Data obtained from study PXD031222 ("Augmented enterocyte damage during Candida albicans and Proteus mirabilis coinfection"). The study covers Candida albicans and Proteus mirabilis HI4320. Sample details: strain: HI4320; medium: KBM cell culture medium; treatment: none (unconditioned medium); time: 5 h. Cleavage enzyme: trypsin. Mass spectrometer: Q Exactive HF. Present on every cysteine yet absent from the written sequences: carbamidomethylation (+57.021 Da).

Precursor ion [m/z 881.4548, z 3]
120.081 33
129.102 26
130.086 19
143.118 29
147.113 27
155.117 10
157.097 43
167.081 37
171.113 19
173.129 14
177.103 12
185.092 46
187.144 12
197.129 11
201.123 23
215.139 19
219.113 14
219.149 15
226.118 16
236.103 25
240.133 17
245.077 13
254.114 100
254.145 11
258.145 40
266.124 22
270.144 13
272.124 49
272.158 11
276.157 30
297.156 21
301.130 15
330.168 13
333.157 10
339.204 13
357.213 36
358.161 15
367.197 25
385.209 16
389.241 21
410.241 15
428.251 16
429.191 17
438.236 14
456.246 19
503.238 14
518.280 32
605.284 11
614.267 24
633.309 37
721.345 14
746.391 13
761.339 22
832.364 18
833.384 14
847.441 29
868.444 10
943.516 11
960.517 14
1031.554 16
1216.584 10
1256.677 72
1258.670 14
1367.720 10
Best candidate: VAPSSIAFGQYHQPQALTIDEIEK (confidence 0.90)
PTMs: none | Chemical formula: C119H184N30O38 | Calculated monoisotopic mass: 2641.3388 Da | Cleavages seen: 11 of 23 | Order taken from the database: V1-A2, P3-Q13, P14-Q15
Ion assignments:
| m/z | ion |
|---|---|
| 120.081 | F immonium |
| 129.102 | y1-H2O |
| 130.086 | y1-NH3 |
| 143.118 | a2 |
| 147.113 | y1 |
| 171.113 | b2 |
| 254.114 | internal-PSS-H2O |
| 258.145 | y2-H2O |
| 272.124 | internal-PSS |
| 272.158 | internal-SIA |
| 276.157 | y2 |
| 297.156 | internal-PQA |
| 330.168 | internal-TID |
| 333.157 | internal-FGQ |
| 358.161 | internal-IDE |
| 385.209 | internal-PSSI |
| 389.241 | y3 |
| 410.241 | internal-PQAL |
| 429.191 | internal-QYH |
| 456.246 | internal-PSSIA |
| 518.280 | y4 |
| 633.309 | y5 |
| 746.391 | y6 |
| 847.441 | y7 |
| 960.517 | y8 |
| 1031.554 | y9 |
| 1256.677 | y11 |
| 1367.720 | y12-NH3 |